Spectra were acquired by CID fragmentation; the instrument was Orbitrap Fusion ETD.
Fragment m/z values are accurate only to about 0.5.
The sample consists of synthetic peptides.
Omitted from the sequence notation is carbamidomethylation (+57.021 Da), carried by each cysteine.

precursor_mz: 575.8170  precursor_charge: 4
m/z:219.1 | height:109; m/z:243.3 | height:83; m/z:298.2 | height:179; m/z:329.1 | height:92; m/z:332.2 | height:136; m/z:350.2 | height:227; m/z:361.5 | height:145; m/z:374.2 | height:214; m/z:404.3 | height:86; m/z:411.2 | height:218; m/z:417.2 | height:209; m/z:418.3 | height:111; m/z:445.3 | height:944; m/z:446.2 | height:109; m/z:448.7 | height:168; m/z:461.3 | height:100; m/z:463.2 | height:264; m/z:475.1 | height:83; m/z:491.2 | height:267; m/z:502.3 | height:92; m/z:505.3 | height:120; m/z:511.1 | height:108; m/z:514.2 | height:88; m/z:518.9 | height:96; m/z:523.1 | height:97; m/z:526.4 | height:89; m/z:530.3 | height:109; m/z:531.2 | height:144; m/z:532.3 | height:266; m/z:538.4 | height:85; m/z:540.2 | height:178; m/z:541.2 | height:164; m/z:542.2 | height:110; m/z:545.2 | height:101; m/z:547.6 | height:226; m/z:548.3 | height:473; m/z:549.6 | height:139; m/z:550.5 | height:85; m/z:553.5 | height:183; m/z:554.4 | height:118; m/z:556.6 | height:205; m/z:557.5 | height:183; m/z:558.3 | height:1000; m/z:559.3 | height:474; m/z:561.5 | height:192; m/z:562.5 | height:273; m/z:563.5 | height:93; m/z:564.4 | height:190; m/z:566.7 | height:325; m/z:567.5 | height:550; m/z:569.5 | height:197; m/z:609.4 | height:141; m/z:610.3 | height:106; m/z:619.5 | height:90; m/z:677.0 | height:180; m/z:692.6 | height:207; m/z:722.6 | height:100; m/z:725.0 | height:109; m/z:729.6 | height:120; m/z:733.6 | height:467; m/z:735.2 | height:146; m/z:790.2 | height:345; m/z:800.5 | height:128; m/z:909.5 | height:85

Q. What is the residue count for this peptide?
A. 20 amino acid residues.

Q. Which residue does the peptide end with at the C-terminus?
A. K = lysine.

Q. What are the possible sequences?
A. PQVFHLLLDLLDAENHQAVK
Conf.: 99%

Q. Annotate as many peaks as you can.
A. y4 at 445.3 | y13^2 at 733.6 | y14^2 at 790.2 | b9^2 at 532.3 | y5-H2O at 564.4 | y12^2 at 677.0 | b5 at 609.4 | y4+i at 446.2 | y11^2 or b16^3 at 619.5

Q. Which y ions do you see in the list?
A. y4, y12, y13 and y14.

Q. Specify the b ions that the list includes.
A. b5 and b9.